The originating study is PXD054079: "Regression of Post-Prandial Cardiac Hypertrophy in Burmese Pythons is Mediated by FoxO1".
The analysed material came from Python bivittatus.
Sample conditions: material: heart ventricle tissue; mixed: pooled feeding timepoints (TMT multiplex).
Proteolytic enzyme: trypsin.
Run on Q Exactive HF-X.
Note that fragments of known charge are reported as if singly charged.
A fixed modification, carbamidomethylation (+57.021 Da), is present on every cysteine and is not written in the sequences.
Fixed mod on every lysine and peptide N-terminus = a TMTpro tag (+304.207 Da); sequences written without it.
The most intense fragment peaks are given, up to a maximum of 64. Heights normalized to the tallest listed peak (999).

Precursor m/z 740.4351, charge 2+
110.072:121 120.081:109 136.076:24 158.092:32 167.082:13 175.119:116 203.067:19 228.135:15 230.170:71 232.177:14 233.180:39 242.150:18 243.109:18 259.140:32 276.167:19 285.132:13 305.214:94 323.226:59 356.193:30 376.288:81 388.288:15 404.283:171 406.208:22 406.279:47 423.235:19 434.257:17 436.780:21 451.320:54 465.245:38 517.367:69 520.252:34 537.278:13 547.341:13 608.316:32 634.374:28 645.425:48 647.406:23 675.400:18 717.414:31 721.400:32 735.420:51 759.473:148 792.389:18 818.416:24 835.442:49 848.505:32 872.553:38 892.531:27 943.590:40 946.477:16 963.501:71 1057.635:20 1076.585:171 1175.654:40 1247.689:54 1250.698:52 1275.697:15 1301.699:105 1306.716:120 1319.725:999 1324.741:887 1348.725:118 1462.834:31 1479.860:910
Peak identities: 175.119 [y1 +R], 276.167 [y2 +T], 423.235 [y3 +F], 537.278 [y4 +N], 608.316 [y5 +A], 721.400 [y6 +L], 835.442 [y7 +N], 963.501 [y8 +Q], 1076.585 [y9 +I], 404.283 [b1 +V], 517.367 [b2 +I], 645.425 [b3 +Q], 759.473 [b4 +N], 872.553 [b5 +L], 943.590 [b6 +A], 1057.635 [b7 +N], 158.092 [y1-NH3], 259.140 [y2-NH3], 406.208 [y3-NH3], 520.252 [y4-NH3], 818.416 [y7-NH3], 946.477 [y8-NH3], 376.288 [a1], 1479.860 [precursor], 356.193 [internal-IQN], 120.081 [F immonium], 305.214 [whole tag]
Sequence: VIQNLANFTR (confident)
PTMs: only the fixed ones | Monoisotopic mass: 1478.8530 Da | Precursor error: +1.8 ppm | Share of listed intensity explained: 43% | Protein: Ras GTPase-activating protein nGAP (RASAL2, A0A9F2RC14) | Protein positions: 118-127 | Taxon: Python bivittatus | Neutral mass: 1478.856 Da | Order not fixed by the main ion series: none